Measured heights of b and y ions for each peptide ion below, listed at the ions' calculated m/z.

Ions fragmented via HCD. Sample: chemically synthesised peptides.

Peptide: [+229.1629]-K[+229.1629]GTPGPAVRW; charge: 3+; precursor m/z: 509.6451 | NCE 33
<peaks>
205.0972   80 (y1);
294.2177   100 (b1^2);
314.6819   50 (y5^2);
322.7284   110 (b2^2);
361.1983   20 (y2);
373.2523   999 (b3^2);
391.7190   130 (y7^2);
450.2894   450 (b5^2);
460.2667   20 (y3);
498.8158   40 (b6^2);
531.3038   20 (y4);
534.3343   679 (b7^2);
583.8685   290 (b8^2);
587.4281   10 (b1);
628.3566   70 (y5);
644.4496   20 (b2);
745.4973   50 (b3);
782.4308   360 (y7);
883.4785   10 (y8);
940.4999   50 (y9)
</peaks>

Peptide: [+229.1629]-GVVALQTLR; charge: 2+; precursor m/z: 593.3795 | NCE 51
<peaks>
175.1190   509 (y1);
287.1917   310 (b1);
288.2030   90 (y2);
386.2601   500 (b2);
389.2507   50 (y3);
485.3285   689 (b3);
517.3093   30 (y4);
556.3656   999 (b4);
630.3933   30 (y5);
669.4497   230 (b5);
701.4304   50 (y6);
797.5082   70 (b6);
800.4988   40 (y7);
899.5673   10 (y8)
</peaks>

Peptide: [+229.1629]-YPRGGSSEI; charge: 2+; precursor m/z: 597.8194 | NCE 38
<peaks>
132.1019   190 (y1);
261.1445   30 (y2);
352.2081   50 (b4^2);
380.7188   50 (b5^2);
393.2336   589 (b1);
424.2348   50 (b6^2);
467.7508   180 (b7^2);
532.2722   999 (b8^2);
646.3874   30 (b3);
802.4053   679 (y8);
1063.5370   70 (b8)
</peaks>

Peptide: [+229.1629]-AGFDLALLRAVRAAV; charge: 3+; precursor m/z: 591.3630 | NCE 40
<peaks>
118.0863   70 (y1);
120.0811   40 (Imm-F);
189.1234   50 (y2);
301.2073   80 (b1);
358.2288   70 (b2);
371.7378   20 (y7^2);
416.2616   50 (y4);
428.2798   30 (y8^2);
484.8218   10 (y9^2);
505.2972   180 (b3);
515.3300   60 (y5);
520.3404   30 (y10^2);
576.8824   659 (y11^2);
586.3671   200 (y6);
593.8609   70 (b9^2);
620.3242   999 (b4);
629.3795   40 (b10^2);
634.3959   30 (y12^2);
678.9137   80 (b11^2);
707.9301   10 (y13^2);
733.4082   290 (b5);
736.4408   120 (y14^2);
742.4683   20 (y7);
804.4453   340 (b6);
917.5294   80 (b7);
1030.6134   20 (b8)
</peaks>

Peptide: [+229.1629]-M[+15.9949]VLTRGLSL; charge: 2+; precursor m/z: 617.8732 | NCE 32
<peaks>
132.1019   183 (y1);
219.1339   999 (y2);
332.2180   42 (y3);
377.2056   535 (b1);
423.7571   478 (b5^2);
452.2678   84 (b6^2);
476.2740   155 (b2);
508.8098   253 (b7^2);
545.3406   267 (y5);
552.3259   422 (b8^2);
589.3581   324 (b3);
646.3882   225 (y6);
690.4058   155 (b4);
759.4723   394 (y7);
858.5407   563 (y8);
1016.6124   535 (b7)
</peaks>